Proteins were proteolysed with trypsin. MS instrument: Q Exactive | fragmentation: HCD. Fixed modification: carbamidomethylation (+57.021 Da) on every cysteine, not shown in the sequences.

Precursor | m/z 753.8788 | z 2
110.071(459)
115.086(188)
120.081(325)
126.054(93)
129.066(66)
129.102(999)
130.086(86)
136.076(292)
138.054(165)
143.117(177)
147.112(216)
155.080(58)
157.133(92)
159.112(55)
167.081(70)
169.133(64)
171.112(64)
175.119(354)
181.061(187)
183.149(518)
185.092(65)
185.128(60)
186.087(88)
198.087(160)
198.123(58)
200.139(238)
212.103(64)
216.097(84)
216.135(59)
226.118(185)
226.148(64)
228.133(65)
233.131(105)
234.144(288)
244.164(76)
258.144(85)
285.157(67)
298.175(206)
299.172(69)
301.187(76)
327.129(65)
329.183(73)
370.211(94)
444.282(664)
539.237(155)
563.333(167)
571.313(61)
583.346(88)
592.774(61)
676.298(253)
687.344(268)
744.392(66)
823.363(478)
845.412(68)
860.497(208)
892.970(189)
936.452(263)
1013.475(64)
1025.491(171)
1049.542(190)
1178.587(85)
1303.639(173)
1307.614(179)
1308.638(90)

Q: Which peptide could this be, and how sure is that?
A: AKEELIFHCGFR
ID confidence: 98%

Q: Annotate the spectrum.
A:
ion	m/z
y_6	823.36
imm. H	110.07
y_1	175.12
imm. F	120.08
y_7	936.45
y_5	676.30
b_2	200.14
y_8	1049.54
y_10	1307.61
y_4	539.24
y_9	1178.59
a_3	301.19
b_3	329.18
b_5	571.31

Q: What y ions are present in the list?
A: y1, y4, y5, y6, y7, y8, y9 and y10.

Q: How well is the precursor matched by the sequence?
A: Calc. m/z 753.8797, error -1.2 ppm.